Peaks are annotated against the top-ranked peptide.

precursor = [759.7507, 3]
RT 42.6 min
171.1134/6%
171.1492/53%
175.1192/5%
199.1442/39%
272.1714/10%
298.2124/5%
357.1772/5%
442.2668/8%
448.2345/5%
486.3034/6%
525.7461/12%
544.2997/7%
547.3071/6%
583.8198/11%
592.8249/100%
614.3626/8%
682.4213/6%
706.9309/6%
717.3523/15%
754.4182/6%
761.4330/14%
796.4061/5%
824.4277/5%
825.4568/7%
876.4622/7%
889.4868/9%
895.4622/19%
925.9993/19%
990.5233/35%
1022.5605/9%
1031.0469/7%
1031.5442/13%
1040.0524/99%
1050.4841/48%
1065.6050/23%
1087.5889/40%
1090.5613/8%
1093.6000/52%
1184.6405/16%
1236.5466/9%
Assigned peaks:
171.15: a2+
175.12: y1+
199.14: b2+
272.17: y2+
298.21: b3+
486.30: y4+
544.30: y9++
547.31: b10++
583.82: y10-H2O++
592.82: y10++
614.36: y5+
682.42: b6+
761.43: y6+
876.46: y15++
889.49: y7+
926.00: y16++
1022.56: b9+
1031.05: y18-H2O++
1031.54: y18-NH3++
1040.05: y18++
1065.61: a10+
1087.59: y9+
1093.60: b10+
1184.64: y10+
Top hit: VVVEVRPENAPPTQFQTLPR (firm, 99%)
Mods: none
Formula: C102H165N29O30
Calculated monoisotopic mass: 2276.2277 Da
Explained intensity: 74%
Cleavages seen: 14 of 19
Protein match: Uncharacterized protein (PSYICH_LOCUS4384, A0A9P0CR35)
Protein positions: 1647-1666
Precursor neutral mass: 2276.230 Da
Residues whose order the peaks leave open: P7-N9, P12-T13, T17-L18

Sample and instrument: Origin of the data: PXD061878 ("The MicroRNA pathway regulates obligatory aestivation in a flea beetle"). The specimen is from Psylliodes chrysocephalus. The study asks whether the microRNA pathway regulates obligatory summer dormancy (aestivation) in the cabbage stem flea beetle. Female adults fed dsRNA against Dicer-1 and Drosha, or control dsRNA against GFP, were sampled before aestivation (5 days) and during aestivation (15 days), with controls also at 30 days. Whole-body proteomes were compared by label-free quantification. Experimental condition: material: whole body, adult females (pool of 4). Enzymatic digestion was performed using trypsin. Tandem mass spectra were obtained on Q Exactive by means of HCD fragmentation.